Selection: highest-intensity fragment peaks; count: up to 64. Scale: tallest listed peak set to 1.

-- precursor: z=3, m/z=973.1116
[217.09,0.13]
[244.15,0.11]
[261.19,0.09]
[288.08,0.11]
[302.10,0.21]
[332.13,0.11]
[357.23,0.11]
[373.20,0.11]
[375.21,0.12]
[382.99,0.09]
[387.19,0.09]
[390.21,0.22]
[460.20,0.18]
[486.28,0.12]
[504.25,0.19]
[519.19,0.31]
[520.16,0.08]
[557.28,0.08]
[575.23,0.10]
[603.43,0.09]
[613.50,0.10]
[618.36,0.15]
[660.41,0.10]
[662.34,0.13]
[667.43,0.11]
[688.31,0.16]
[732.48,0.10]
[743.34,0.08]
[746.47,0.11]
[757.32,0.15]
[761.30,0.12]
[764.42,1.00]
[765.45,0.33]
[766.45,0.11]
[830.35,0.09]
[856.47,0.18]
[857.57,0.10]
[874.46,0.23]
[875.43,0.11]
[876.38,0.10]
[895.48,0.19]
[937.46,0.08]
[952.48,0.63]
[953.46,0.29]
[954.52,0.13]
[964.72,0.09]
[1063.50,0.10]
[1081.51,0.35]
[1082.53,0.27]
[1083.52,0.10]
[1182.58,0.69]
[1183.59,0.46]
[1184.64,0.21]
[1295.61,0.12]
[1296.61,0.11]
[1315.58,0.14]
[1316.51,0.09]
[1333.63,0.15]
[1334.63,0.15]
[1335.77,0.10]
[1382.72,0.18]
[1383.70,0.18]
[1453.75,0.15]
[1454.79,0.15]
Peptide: IMGLSDASVSEDQMASITEGMPYEEVK
Match probability: 0.99
PTMs: none; Precursor mass error: +1.7 ppm; Intensity explained: 68%; Bond coverage: 14 of 26; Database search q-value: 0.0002; Precursor neutral mass: 2916.313 Da; Residues whose order the peaks leave open: I1-G3, L4-A7, S8-V9, S10-Q13, P22-Y23, E25-K27
Assignments: 764.42 y6; 1182.58 y10; 952.48 y8; 1183.59 y10 M+1; 1081.51 y9; 765.45 y6 M+1; 953.46 y8 M+1; 1082.53 y9 M+1; 874.46 b9; 302.10 b3; 895.48 y7; 504.25 y4; 856.47 b9-H2O; 1383.70 y12 M+1; 1382.72 y12; 688.31 b7; 1454.79 y13 M+1; 1334.63 b13 M+1; 1453.75 y13; 757.32 b8-H2O; 1333.63 b13; 1315.58 b13-H2O; 217.09 a2; 375.21 y3; 1295.61 y11; 486.28 y4-H2O; 357.23 y3-H2O; 667.43 y5 or b13^2; 875.43 b9 M+1; 1296.61 y11 M+1; 857.57 b9-H2O M+1; 660.41 a7; 1316.51 b13-H2O M+1

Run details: Sample conditions: organism: enrichment culture (Acetobacterium wieringae and Comamonas sp.); material: cells; medium: H2/bicarbonate minimal medium; treatment: no isoprene; time: 10 days. Proteolytic enzyme: trypsin. The peptide ions were fragmented by HCD; the mass spectrometer was Orbitrap Fusion Lumos. Fragments were measured at unit resolution, so match them within 0.5 m/z.